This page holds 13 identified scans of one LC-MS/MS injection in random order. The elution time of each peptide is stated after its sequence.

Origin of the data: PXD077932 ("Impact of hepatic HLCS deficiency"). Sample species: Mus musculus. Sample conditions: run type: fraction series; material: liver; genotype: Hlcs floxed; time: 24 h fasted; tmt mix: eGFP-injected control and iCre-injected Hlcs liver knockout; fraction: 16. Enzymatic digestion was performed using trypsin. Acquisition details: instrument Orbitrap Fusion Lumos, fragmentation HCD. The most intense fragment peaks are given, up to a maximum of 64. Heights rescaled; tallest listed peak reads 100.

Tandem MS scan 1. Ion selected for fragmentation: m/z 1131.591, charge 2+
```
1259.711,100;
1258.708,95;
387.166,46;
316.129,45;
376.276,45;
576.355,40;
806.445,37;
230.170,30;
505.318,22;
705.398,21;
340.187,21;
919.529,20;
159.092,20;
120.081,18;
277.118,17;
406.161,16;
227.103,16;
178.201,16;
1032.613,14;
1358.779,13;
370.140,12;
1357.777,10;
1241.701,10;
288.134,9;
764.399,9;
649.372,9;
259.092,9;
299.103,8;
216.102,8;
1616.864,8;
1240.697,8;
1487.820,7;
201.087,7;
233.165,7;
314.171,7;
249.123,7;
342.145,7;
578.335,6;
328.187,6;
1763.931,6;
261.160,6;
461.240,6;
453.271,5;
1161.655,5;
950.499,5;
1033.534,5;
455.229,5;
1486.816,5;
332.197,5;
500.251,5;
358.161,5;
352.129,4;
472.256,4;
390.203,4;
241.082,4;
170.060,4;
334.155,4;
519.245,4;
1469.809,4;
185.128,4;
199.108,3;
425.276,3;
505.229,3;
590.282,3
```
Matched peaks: {"Imm-F": 120.081, "Imm-W": 159.092, "int AL": 185.128, "int PE-28": 199.108, "int EA": 201.087, "int PE": 227.103, "tag ion": 230.170, "int LF-28": 233.165, "int EE-18": 241.082, "int FE-28": 249.123, "int EE": 259.092, "int LF": 261.160, "int FE": 277.118, "a2": 288.134, "int EAL": 314.171, "b2": 316.129, "int ALF": 332.197, "int PEL": 340.187, "int EEV": 358.161, "y1": 376.276, "b3": 387.166, "int LFE": 390.203, "int FEE": 406.161, "int PELL": 453.271, "int EALF": 461.240, "a4": 472.256, "b4": 500.251, "int FEEV": 505.229, "y2": 505.318, "int LFEE": 519.245, "y3": 576.355, "y4": 705.398, "y5": 806.445, "y6": 919.529, "y7": 1032.613, "y8": 1161.655, "y9-18": 1240.697, "y9-18 13C": 1241.701, "y9": 1258.708, "y9 13C": 1259.711, "y10": 1357.777, "y10 13C": 1358.779, "y11": 1486.816, "y11 13C": 1487.820}
Ranking: {"WEALFEEVPELLTEAEK(tmt)": "99%"}
tR = 81.0 min

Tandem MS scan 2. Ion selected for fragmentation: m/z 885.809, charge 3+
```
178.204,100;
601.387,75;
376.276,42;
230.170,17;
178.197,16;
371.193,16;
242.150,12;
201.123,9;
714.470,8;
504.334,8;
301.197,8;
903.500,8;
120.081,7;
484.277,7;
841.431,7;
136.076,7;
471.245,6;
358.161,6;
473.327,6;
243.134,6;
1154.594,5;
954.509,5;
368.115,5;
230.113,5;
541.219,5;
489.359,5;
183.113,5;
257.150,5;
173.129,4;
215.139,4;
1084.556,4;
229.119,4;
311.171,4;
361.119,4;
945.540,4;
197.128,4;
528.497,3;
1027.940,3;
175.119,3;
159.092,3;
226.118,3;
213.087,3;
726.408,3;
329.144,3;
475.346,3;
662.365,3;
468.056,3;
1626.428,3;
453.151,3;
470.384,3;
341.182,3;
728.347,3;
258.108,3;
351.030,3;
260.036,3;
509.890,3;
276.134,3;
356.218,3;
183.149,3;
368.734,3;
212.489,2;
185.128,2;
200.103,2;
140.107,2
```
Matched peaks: {"tag ion": 230.170, "b2": 242.150, "y3^2": 301.197, "int EAQ": 329.144, "int EII": 356.218, "int IED": 358.161, "int EC(cam)A": 361.119, "b3": 371.193, "y1": 376.276, "int IIED": 471.245, "b4": 484.277, "y2": 504.334, "y3": 601.387, "y4": 714.470, "b6": 726.408, "b7": 841.431, "y6": 945.540, "b8": 954.509, "b10": 1154.594}
Ranking: {"IQEIIEDLEAQVTVEC(cam)AIPQK(tmt)": "99%"}
tR = 71.9 min

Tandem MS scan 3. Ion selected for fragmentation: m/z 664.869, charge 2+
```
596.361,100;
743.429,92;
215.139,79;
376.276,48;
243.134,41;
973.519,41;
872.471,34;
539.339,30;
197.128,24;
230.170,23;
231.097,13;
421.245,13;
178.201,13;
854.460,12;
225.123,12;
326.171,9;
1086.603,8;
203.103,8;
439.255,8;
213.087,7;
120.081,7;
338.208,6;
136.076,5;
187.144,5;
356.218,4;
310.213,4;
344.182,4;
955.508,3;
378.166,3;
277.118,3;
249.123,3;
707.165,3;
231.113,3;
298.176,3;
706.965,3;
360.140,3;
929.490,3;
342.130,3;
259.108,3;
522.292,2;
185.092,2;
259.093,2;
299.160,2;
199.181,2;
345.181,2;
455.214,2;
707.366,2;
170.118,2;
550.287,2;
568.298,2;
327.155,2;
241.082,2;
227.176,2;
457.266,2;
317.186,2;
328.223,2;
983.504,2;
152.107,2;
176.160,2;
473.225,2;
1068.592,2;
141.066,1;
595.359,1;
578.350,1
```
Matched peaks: {"Imm-F": 120.081, "Imm-Y": 136.076, "int LL-28": 199.181, "int TE-28": 203.103, "int TE-18": 213.087, "a2": 215.139, "b2-18": 225.123, "int LL": 227.176, "tag ion": 230.170, "int TE": 231.097, "b2": 243.134, "int EF-28": 249.123, "int EF-18": 259.108, "int EF": 277.118, "int LTE-18": 326.171, "a3": 328.223, "b3-18": 338.208, "int LTE": 344.182, "b3": 356.218, "y1": 376.276, "int TEF": 378.166, "b4-18": 439.255, "b4": 457.266, "y2": 539.339, "b5-18": 568.298, "y3-18": 578.350, "y3": 596.361, "y4": 743.429, "y5-18": 854.460, "y5": 872.471, "y6-18": 955.508, "y6": 973.519, "y7-18": 1068.592, "y7": 1086.603}
Ranking: {"ELLTEFGYK(tmt)": "99%"}
tR = 60.7 min

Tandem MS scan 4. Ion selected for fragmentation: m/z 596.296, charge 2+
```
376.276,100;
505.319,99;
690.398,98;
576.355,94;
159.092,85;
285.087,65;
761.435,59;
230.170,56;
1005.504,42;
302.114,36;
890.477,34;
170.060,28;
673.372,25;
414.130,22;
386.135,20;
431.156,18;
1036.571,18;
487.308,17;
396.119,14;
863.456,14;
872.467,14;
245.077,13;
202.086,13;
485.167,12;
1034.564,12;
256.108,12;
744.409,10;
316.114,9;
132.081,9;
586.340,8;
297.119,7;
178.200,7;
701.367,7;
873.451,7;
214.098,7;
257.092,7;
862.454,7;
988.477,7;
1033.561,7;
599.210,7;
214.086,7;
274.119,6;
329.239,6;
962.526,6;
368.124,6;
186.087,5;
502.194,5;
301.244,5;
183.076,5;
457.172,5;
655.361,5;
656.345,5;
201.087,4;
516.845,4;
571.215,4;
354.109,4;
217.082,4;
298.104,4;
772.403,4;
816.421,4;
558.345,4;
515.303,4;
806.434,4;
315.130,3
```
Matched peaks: {"Imm-W": 159.092, "int EA-18": 183.076, "int AN": 186.087, "int EA": 201.087, "int DE-28": 217.082, "tag ion": 230.170, "int DE": 245.077, "a2": 274.119, "int EAN-18": 297.119, "int DEA-18": 298.104, "b2": 302.114, "int EAN": 315.130, "int DEA": 316.114, "y1": 376.276, "b3": 431.156, "y2-18": 487.308, "b4": 502.194, "y2": 505.319, "y3-18": 558.345, "y3": 576.355, "b5-17": 599.210, "y4-17": 673.372, "y4": 690.398, "y5-17": 744.409, "y5": 761.435, "y6-18": 872.467, "y6-17": 873.451, "y6": 890.477, "y7-17": 988.477, "y7": 1005.504}
Ranking: {"WDEANAEK(tmt)": "99%"}
tR = 29.2 min

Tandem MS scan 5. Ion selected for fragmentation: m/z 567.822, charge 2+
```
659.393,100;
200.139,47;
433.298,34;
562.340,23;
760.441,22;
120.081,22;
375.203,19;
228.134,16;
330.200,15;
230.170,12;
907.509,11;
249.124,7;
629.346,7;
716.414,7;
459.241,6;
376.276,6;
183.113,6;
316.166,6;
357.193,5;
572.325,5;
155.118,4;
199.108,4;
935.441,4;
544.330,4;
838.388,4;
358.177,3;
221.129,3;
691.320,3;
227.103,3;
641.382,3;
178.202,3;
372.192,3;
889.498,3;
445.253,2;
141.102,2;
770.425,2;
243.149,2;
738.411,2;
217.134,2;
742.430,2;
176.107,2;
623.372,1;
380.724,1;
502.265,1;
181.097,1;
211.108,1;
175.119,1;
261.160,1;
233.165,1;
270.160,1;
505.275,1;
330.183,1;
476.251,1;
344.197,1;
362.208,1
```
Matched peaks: {"Imm-F": 120.081, "int TP-18": 181.097, "int TP": 199.108, "a2": 200.139, "b2-17": 211.108, "int FT-28": 221.129, "int PE": 227.103, "b2": 228.134, "tag ion": 230.170, "int LF-28": 233.165, "int FT": 249.124, "int LF": 261.160, "y4^2": 330.200, "int LFT-18": 344.197, "b3-18": 357.193, "b3-17": 358.177, "int LFT": 362.208, "b3": 375.203, "y1": 376.276, "y5^2": 380.724, "y2": 433.298, "y6-18^2": 445.253, "b4": 476.251, "y3-18": 544.330, "y3": 562.340, "y4-18": 641.382, "y4": 659.393, "y5-18": 742.430, "y5": 760.441, "y6-18": 889.498, "y6": 907.509}
Ranking: {"NLFTPEGK(tmt)": "99%"}
tR = 46.8 min

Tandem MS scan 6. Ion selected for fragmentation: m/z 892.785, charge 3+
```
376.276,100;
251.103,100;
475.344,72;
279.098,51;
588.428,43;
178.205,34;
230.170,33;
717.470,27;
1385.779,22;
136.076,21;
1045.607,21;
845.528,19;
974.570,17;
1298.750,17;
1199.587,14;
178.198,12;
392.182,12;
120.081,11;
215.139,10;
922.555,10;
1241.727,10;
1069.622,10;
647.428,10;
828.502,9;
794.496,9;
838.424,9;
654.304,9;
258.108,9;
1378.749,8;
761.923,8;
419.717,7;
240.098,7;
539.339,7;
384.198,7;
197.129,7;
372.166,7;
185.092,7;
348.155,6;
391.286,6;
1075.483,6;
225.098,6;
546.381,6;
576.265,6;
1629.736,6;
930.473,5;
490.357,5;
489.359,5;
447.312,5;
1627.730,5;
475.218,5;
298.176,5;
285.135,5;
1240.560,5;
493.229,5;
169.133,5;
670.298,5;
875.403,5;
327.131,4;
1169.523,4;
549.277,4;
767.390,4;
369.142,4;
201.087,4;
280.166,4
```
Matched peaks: {"Imm-F": 120.081, "Imm-Y": 136.076, "int PV-28": 169.133, "int PV": 197.129, "int AE": 201.087, "int LT": 215.139, "int HS": 225.098, "tag ion": 230.170, "int EQ-18": 240.098, "a2": 251.103, "int EQ": 258.108, "b2": 279.098, "int FH": 285.135, "int SFH": 372.166, "y1": 376.276, "b3": 392.182, "b4-18": 475.218, "y2": 475.344, "b4": 493.229, "b5-18": 576.265, "y3": 588.428, "int PVAEQE": 654.304, "y4": 717.470, "y12^2": 761.923, "y5-17": 828.502, "y5": 845.528, "y6": 974.570, "y7": 1045.607, "y9": 1241.727, "y10": 1298.750, "y11": 1385.779}
Ranking: {"DYLTTYYSFHSGPVAEQEIVK(tmt)": "99%"}
tR = 66.2 min

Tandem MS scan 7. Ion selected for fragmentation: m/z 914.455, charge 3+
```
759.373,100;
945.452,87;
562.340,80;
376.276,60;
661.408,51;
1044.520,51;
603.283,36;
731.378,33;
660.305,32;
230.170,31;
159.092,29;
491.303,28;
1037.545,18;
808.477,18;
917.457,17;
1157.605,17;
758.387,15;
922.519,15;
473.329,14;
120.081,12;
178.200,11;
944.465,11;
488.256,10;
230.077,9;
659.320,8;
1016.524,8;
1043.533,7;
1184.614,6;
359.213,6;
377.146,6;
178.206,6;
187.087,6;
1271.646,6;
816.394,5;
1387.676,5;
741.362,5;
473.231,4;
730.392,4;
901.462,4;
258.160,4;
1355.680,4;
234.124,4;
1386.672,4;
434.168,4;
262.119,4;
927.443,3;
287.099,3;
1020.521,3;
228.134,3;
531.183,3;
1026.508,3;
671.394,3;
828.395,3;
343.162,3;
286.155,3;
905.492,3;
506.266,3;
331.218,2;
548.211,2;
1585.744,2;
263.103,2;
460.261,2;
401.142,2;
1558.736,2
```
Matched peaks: {"Imm-F": 120.081, "Imm-W": 159.092, "int LN": 228.134, "int ND": 230.077, "tag ion": 230.170, "int NF-28": 234.124, "int VW-28": 258.160, "int NF": 262.119, "int FD": 263.103, "int VW": 286.155, "int NDG": 287.099, "a1": 331.218, "int LND": 343.162, "b1": 359.213, "y1": 376.276, "int NFD": 377.146, "int NDGN": 401.142, "int DGNF": 434.168, "a2": 460.261, "b2": 488.256, "y2": 491.303, "y3": 562.340, "b3": 603.283, "b4": 660.305, "y4": 661.408, "a5": 731.378, "b5-18": 741.362, "b5": 759.373, "y5": 808.477, "y6-17": 905.492, "a6": 917.457, "y6": 922.519, "b6-18": 927.443, "b6": 945.452, "a7": 1016.524, "y7-17": 1020.521, "b7-18": 1026.508, "y7": 1037.545, "b7": 1044.520, "b8": 1157.605, "y8": 1184.614, "b9": 1271.646, "y10": 1355.680, "b10": 1386.672, "b10 13C": 1387.676}
Ranking: {"(tmt)-EEN(deam)GVWVLNDGNFDNFVADK(tmt)": "99%"}
tR = 71.9 min

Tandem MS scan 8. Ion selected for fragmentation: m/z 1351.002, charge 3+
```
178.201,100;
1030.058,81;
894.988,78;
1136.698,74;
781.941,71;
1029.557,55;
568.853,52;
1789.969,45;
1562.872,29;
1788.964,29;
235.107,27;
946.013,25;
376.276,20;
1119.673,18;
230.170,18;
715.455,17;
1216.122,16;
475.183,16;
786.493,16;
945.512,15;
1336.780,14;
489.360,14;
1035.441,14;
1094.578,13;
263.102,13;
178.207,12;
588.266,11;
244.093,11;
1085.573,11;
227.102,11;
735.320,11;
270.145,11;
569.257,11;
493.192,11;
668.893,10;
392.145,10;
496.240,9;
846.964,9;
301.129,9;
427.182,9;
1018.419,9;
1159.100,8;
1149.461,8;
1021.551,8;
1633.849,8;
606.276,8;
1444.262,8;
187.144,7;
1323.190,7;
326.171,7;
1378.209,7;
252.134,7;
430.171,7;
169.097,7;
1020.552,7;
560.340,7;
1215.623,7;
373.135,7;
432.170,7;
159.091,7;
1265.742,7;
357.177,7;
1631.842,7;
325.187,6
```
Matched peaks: {"Imm-W": 159.091, "int PA": 169.097, "int EP": 227.102, "tag ion": 230.170, "a2": 235.107, "int EN": 244.093, "int PAT-18": 252.134, "b2": 263.102, "int PAT": 270.145, "int NW": 301.129, "int LEN": 357.177, "int NEE": 373.135, "y1": 376.276, "b3": 392.145, "int EEPA": 427.182, "int ENW": 430.171, "int NWM": 432.170, "b4-18": 475.183, "y2": 489.360, "b4": 493.192, "int PATPE": 496.240, "y8-17^2": 560.340, "y8^2": 568.853, "b5-18": 588.266, "b5": 606.276, "y10^2": 668.893, "y4": 715.455, "b6": 735.320, "y12^2": 781.941, "y5": 786.493, "y14^2": 894.988, "y15^2": 945.512, "y15^2 13C": 946.013, "b8-17": 1018.419, "y17-18^2": 1020.552, "y17^2": 1029.557, "y17^2 13C": 1030.058, "b8": 1035.441, "y18-17^2": 1085.573, "y8-17": 1119.673, "y8": 1136.698, "b9-17": 1149.461, "y20^2": 1215.623, "y20^2 13C": 1216.122, "y9": 1265.742, "y10": 1336.780, "y23-17^2": 1378.209, "y12": 1562.872, "y14": 1788.964, "y14 13C": 1789.969}
Ranking: {"DFETLENWMLQTLNEEPATPEPEAEPPRAPELK(tmt)": "99%"}
tR = 80.5 min

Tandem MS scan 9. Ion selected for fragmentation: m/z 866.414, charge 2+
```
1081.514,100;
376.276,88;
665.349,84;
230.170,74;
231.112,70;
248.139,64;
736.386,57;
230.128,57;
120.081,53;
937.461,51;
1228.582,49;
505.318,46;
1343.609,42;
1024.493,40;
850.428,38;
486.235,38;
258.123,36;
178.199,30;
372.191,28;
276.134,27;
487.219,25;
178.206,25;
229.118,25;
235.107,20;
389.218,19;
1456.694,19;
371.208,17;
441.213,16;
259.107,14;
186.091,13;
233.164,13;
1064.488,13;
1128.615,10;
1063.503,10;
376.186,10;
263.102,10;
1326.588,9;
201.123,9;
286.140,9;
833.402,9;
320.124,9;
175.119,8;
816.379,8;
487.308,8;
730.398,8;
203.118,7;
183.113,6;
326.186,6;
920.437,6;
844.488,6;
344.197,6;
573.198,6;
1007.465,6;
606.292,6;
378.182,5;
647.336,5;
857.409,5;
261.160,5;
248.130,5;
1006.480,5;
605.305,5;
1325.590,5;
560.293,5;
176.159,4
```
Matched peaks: {"Imm-F": 120.081, "int LD-28": 201.123, "int LD": 229.118, "tag ion": 230.170, "int FL-28": 233.164, "int DF-28": 235.107, "a2": 248.139, "b2-18": 258.123, "b2-17": 259.107, "int FL": 261.160, "int DF": 263.102, "b2": 276.134, "int DFG": 320.124, "b3-18": 371.208, "b3-17": 372.191, "int FLD": 376.186, "y1": 376.276, "b3": 389.218, "b4-18": 486.235, "b4-17": 487.219, "y2-18": 487.308, "y2": 505.318, "y3-18": 647.336, "y3": 665.349, "y4": 736.386, "y5-17": 833.402, "y5": 850.428, "p-18^2": 857.409, "y6-17": 920.437, "y6": 937.461, "y7-18": 1006.480, "y7-17": 1007.465, "y7": 1024.493, "y8-18": 1063.503, "y8-17": 1064.488, "y8": 1081.514, "y9": 1228.582, "y10-18": 1325.590, "y10-17": 1326.588, "y10": 1343.609, "y11": 1456.694}
Ranking: {"QFLDFGSSNAC(cam)EK(tmt)": "99%"}
tR = 58.0 min

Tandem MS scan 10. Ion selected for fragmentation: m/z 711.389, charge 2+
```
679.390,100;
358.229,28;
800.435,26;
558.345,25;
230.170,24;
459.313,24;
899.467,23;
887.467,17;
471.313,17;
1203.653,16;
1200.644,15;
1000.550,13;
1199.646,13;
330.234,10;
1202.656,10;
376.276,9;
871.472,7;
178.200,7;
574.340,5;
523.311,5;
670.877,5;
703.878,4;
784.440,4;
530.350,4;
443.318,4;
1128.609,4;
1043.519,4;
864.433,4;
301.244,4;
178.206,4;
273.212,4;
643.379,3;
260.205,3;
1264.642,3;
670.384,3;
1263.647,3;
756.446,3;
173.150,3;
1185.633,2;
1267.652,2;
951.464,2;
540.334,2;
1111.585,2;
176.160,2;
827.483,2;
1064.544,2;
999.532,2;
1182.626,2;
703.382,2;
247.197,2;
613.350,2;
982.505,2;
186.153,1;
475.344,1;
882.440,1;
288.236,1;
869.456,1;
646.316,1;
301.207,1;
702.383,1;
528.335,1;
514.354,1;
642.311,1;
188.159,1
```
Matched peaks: {"tag ion": 230.170, "a1": 330.234, "b1": 358.229, "y1": 376.276, "a2": 443.318, "y2-64": 459.313, "b2": 471.313, "y2": 523.311, "a3": 530.350, "b3-18": 540.334, "b3": 558.345, "y3-64": 574.340, "p-64^2": 679.390, "p-18^2": 702.383, "y4-64": 703.382, "a5": 756.446, "b5": 784.440, "y5-64": 800.435, "y5": 864.433, "a6": 871.472, "b6-17": 882.440, "y6-64": 887.467, "b6": 899.467, "y6": 951.464, "b7-64": 982.505, "y7-64": 1000.550, "y7": 1064.544}
Ranking: {"(tmt)-QLSPEDM(ox)K(tmt)": "99%"}
tR = 33.7 min

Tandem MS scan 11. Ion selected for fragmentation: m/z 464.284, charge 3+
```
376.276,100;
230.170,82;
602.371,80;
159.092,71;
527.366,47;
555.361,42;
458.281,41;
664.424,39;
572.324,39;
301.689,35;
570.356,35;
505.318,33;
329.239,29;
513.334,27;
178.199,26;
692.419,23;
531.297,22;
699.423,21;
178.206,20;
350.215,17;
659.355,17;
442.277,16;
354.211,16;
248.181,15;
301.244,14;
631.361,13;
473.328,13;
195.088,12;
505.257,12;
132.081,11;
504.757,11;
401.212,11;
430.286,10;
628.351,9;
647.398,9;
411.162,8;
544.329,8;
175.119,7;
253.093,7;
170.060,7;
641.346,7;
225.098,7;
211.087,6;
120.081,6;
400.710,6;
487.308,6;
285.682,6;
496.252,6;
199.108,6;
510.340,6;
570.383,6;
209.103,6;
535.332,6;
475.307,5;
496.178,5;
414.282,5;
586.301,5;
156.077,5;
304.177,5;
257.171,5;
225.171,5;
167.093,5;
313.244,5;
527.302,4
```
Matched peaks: {"tag ion": 230.170, "y3^2": 301.689, "y4^2": 350.215, "b3-17": 354.211, "y1": 376.276, "a4": 414.282, "b4": 442.277, "p-18^3": 458.281, "y2-18": 487.308, "y2": 505.318, "a5": 527.366, "b5": 555.361, "y3": 602.371, "a6": 664.424, "b6": 692.419, "y4": 699.423}
Ranking: {"RLTALHPPEK(tmt)": "99%"}
tR = 30.7 min

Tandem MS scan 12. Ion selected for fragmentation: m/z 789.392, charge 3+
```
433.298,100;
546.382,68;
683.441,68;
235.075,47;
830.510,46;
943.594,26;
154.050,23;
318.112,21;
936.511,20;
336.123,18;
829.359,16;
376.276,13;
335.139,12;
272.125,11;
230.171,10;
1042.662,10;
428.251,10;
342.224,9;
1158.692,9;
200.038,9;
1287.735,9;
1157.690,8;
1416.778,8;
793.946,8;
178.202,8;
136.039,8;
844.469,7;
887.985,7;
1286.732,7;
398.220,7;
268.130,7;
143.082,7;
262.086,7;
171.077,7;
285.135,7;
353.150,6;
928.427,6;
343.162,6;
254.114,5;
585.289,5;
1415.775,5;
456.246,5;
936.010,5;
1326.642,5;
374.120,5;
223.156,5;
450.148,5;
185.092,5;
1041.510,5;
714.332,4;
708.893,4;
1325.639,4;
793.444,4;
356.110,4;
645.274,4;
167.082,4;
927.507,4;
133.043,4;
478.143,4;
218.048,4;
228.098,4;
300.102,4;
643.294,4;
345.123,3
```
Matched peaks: {"Imm-C(cam)": 133.043, "int PS-18": 167.082, "b2-64": 171.077, "int PS": 185.092, "tag ion": 230.171, "b2": 235.075, "int TC(cam)": 262.086, "b3-64": 272.125, "int FH": 285.135, "b3-18": 318.112, "b3": 336.123, "y4^2": 342.224, "int PSTG": 343.162, "int C(cam)PS": 345.123, "int EED-18": 356.110, "int EED": 374.120, "y1": 376.276, "int LFH": 398.220, "y2": 433.298, "int PSTGL": 456.246, "b4-18": 478.143, "y3": 546.382, "int PSTGLE": 585.289, "y4": 683.441, "y12^2": 793.444, "y5": 830.510, "y15^2": 936.010, "y6": 943.594, "y7": 1042.662, "y8": 1157.690, "y8 13C": 1158.692, "y9": 1286.732, "y9 13C": 1287.735, "y10": 1415.775, "y10 13C": 1416.778}
Ranking: {"SM(ox)TC(cam)PSTGLEEDVLFHIGK(tmt)": "99%"}
tR = 64.4 min

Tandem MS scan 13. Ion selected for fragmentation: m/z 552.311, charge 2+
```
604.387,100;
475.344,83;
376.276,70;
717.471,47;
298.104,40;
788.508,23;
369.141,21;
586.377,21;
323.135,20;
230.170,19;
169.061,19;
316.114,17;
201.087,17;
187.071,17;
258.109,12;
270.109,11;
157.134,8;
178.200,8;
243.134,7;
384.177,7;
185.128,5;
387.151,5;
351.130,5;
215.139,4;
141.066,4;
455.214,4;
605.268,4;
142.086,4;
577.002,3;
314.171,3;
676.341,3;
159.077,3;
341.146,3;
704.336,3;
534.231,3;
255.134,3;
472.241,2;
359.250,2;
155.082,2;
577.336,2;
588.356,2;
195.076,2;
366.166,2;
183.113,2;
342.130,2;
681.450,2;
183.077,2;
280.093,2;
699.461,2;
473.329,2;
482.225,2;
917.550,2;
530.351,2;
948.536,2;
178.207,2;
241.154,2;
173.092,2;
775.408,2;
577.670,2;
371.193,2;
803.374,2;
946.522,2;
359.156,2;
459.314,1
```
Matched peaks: {"int AL-28": 157.134, "a2": 159.077, "b2-18": 169.061, "int EA-28": 173.092, "int EA-18": 183.077, "int AL": 185.128, "b2": 187.071, "int EA": 201.087, "int LE-28": 215.139, "tag ion": 230.170, "int LE": 243.134, "int GEA": 258.109, "b3-18": 298.104, "int EAL": 314.171, "b3": 316.114, "a4": 359.156, "y1-17": 359.250, "b4-18": 369.141, "int GEAL": 371.193, "y1": 376.276, "b4": 387.151, "y2": 475.344, "b5-18": 482.225, "y3-18": 586.377, "y3": 604.387, "y4-18": 699.461, "y4": 717.471, "y5": 788.508, "y6": 917.550}
Ranking: {"EGEALEVK(tmt)": "99%"}
tR = 34.4 min